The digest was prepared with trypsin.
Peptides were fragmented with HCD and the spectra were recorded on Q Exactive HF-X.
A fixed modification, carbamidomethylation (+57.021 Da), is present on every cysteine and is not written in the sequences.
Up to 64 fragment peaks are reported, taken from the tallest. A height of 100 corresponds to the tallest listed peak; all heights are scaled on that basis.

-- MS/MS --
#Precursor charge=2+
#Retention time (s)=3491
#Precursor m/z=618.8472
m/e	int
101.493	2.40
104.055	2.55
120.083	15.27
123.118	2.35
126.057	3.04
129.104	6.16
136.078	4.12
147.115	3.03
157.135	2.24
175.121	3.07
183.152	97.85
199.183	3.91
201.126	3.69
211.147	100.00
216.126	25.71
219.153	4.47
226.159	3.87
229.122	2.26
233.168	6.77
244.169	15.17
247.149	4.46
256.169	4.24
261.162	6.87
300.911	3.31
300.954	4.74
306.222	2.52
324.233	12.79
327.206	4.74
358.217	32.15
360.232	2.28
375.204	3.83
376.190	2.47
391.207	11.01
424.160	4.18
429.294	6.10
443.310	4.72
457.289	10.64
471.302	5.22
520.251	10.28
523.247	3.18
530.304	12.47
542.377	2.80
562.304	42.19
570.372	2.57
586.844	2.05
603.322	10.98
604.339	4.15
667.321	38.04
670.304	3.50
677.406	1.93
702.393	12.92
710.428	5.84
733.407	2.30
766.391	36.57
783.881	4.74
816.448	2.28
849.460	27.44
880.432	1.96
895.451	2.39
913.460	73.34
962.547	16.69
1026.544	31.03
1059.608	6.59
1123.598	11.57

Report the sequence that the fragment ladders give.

The precursor ion at m/z 618.8472 carries charge 2+, so its neutral mass is 1235.680 Da.

The y series is read from the C-terminus and starts from water plus a proton (19.018):
y1 147.115: +128.097 = K
y2 244.169: +97.054 = P
y3 391.207: +147.038 = M(+15.99)
y4 520.251: +129.044 = E
y5 667.321: +147.070 = F
y6 766.391: +99.070 = V
y7 913.460: +147.069 = F
y8 1026.544: +113.084 = L/I
y9 1123.598: +97.054 = P
Taking the last y ion from MH+ leaves 113.09 = L/I

b series, N-terminal end first, starting from the mass of a proton (1.007):
b2 211.147: +210.140 = a gap consistent with L/I + P
b3 324.233: +113.086 = L/I
b4 471.302: +147.069 = F
b5 570.372: +99.070 = V

The peptide that matches is IPLFVFEM(ox)PK, with a calculated mass of 1235.662 Da. The mass differences alone cannot distinguish L from I.

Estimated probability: 99%
Peak labels:
147.115,y1
244.169,y2
391.207,y3
520.251,y4
667.321,y5
766.391,y6
913.460,y7
1026.544,y8
1123.598,y9
562.304,y9++
211.147,b2
324.233,b3
471.302,b4
570.372,b5
129.104,y1-H2O
226.159,y2-H2O
327.206,y3-CH4SO
603.322,y5-CH4SO
702.393,y6-CH4SO
849.460,y7-CH4SO
895.451,y7-H2O
962.547,y8-CH4SO
1059.608,y9-CH4SO
530.304,y9-CH4SO++
306.222,b3-H2O
183.152,a2
443.310,a4
542.377,a5
586.844,prec-CH4SO++
219.153,int. FV-CO
233.168,int. LF-CO
247.149,int. FV
261.162,int. LF
358.217,int. PLF
360.232,int. LFV
376.190,int. VFE
424.160,int. FEM(ox)
457.289,int. PLFV
733.407,int. PLFVFE
104.055,M immonium
120.083,F immonium